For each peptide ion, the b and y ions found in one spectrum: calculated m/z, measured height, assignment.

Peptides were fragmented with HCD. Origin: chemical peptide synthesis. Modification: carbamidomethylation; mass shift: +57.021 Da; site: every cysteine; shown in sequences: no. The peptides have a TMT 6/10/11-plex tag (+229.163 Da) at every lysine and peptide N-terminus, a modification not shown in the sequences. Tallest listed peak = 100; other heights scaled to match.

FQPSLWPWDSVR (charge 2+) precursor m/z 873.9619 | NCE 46
175.119|87% y1
274.187|11% y2
361.219|100% y3
377.239|95% b1
476.246|10% y4
505.297|73% b2
602.350|6% b3
689.382|36% b4
759.378|22% y6
802.466|25% b5
945.458|6% y7
988.545|3% b6
1058.542|3% y8
1242.627|9% y10

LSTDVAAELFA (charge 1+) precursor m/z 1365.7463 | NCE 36
343.254|19% b1
430.286|11% b2
531.334|5% b3
646.361|100% b4
745.429|28% b5
816.466|37% b6
887.504|21% b7
1016.546|25% b8
1129.630|6% b9

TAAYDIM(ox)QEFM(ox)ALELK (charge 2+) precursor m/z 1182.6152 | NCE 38
331.218|30% b1
376.276|56% y1
402.255|40% b2
473.292|50% b3
489.360|47% y2
618.402|26% y3
636.355|21% b4
731.486|18% y4
751.382|100% b5
802.524|18% y5
864.466|30% b6
949.559|3% y6
1011.502|5% b7
1139.560|2% b8
1268.603|2% b9

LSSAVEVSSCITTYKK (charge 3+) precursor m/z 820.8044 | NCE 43
343.254|64% b1
367.270|5% y2(2+)
376.276|71% y1
430.286|28% b2
448.802|4% y3(2+)
499.326|17% y4(2+)
517.318|48% b3
549.850|6% y5(2+)
588.355|100% b4
606.392|2% y6(2+)
687.424|70% b5
729.923|4% y8(2+)
733.534|18% y2
773.439|4% y9(2+)
816.466|90% b6
896.597|14% y3
915.535|21% b7
997.645|10% y4
1002.567|8% b8
1089.599|2% b9
1098.692|13% y5
1211.776|4% y6
1545.871|2% y9

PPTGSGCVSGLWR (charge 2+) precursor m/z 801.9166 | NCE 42
175.119|100% y1
327.223|8% b1
361.198|21% y2
474.282|6% y3
525.323|12% b3
531.304|18% y4
582.345|12% b4
618.336|13% y5
669.377|11% b5
717.404|13% y6
726.398|21% b6
877.435|4% y7
886.429|31% b7
934.456|7% y8
985.497|15% b8
1021.488|5% y9
1072.529|8% b9
1078.510|13% y10
1129.551|26% b10
1179.557|6% y11
1242.635|4% b11
1276.610|34% y12

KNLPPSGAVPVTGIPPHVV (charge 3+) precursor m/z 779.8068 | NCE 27
354.214|8% y3
407.781|22% b3(2+)
451.266|5% y4
456.308|8% b4(2+)
508.300|8% y10(2+)
548.319|100% y5
612.379|30% b8(2+)
661.403|5% y6
661.913|95% b9(2+)
759.974|11% b11(2+)
762.433|11% y16(2+)
810.498|8% b12(2+)
814.555|11% b3
819.472|5% y8
839.009|43% b13(2+)
895.551|51% b14(2+)
1015.594|11% y10
1322.820|14% b9